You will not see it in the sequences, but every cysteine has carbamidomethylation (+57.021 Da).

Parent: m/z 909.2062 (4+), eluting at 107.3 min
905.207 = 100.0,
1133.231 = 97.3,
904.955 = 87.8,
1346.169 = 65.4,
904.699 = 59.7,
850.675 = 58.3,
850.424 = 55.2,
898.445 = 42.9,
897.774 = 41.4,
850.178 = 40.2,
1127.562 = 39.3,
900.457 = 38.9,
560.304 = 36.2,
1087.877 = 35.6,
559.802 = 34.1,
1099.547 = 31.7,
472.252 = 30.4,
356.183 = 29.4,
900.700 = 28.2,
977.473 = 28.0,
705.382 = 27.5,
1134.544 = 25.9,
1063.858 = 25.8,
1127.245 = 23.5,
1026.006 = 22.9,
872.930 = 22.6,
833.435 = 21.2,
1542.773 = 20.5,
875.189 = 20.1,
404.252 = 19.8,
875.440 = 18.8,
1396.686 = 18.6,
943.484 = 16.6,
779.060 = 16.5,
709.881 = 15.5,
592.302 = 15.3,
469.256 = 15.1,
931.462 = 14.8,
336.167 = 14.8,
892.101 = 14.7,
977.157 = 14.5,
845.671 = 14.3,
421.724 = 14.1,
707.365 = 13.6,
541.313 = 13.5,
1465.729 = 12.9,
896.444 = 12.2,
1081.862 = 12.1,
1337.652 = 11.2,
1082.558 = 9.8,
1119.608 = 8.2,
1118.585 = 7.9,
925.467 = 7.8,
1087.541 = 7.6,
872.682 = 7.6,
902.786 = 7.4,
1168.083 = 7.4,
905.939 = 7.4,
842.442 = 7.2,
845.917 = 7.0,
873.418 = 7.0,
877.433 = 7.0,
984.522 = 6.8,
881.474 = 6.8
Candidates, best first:
  HVHAFIHTPTGTHFCEVEQMRNGPPVIHSGIK (confidence 90%)
Formula: C161H245N49O44S2 | Monoisotopic mass: 3632.7881 Da | Precursor error: +2.1 ppm | Intensity explained: 64% | Neutral mass: 3632.796 Da | Stretches of unproven order: H1-V2, P9-T12, C15-E16, V17-Q19, M20-I27, S29-K32
Matched peaks: 336.167 int(HTP), 356.183 b3-H2O, 404.252 y4, 421.724 b7 2+, 469.256 y13 3+, 472.252 b8 2+, 541.313 y5, 592.302 b5, 705.382 b6, 779.060 y20 3+, 842.442 b7, 850.178 y30 4+, 850.424 y30 4+ M+1, 850.675 y30 4+ M+2, 881.474 y16 2+, 897.774 y24 3+, 904.699 p-H2O 4+, 904.955 p-NH3 4+, 905.207 p-NH3 4+ M+1, 925.467 b8-H2O, 931.462 y25 3+, 943.484 b8, 977.157 y26 3+, 977.473 b17-H2O 2+, 1026.006 y18 2+, 1063.858 y28 3+, 1087.541 y29 3+, 1099.547 y19 2+, 1133.231 y30 3+, 1168.083 y20 2+, 1337.652 y24-NH3 2+, 1346.169 y24 2+, 1396.686 y25 2+

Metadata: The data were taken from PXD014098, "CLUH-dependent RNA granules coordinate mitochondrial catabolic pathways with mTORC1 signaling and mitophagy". Species: Mus musculus. Recorded for this sample: material: primary hepatocytes; genotype: liver-specific Cluh knockout. Digest: trypsin. Instrument = Q Exactive; fragmentation = HCD.